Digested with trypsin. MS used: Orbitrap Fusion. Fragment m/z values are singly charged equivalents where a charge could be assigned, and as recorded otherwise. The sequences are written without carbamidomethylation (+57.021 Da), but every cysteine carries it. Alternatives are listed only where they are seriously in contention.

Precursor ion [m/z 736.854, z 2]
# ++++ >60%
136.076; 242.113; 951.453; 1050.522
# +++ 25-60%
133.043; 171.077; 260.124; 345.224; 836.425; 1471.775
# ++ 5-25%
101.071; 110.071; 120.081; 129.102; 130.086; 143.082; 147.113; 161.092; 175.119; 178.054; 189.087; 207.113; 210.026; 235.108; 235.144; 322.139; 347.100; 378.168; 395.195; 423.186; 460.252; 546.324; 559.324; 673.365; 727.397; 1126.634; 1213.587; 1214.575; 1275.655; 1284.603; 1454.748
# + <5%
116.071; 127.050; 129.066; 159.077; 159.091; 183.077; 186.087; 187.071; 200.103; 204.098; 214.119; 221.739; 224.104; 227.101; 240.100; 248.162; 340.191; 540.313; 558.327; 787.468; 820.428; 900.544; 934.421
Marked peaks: 175.119 y(1) +R, 345.224 y(3) +GI, 460.252 y(4) +D, 559.324 y(5) +V, 673.365 y(6) +N, 836.425 y(7) +Y, 951.453 y(8) +D, 1050.522 y(9) +V, 1213.587 y(10) +Y, 189.087 b(2) +TS, 260.124 b(3) +A, 423.186 b(4) +Y, 934.421 y(8)-NH3, 171.077 b(2)-H2O, 242.113 b(3)-H2O, 161.092 a(2), 395.195 a(4), 159.077 SA internal, 207.113 AY-CO internal, 214.119 NV internal, 235.108 AY internal, 322.139 SAY internal, 378.168 YVD internal, 136.076 immonium Y
First choice: TSAYVDYNVDGIR - 99%
Modified residues: none | Formula: C64H97N17O23 | Backbone bonds with an ion: 10 of 12 | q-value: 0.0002 | Order not shown by the fragments: T1-S2, G11-I12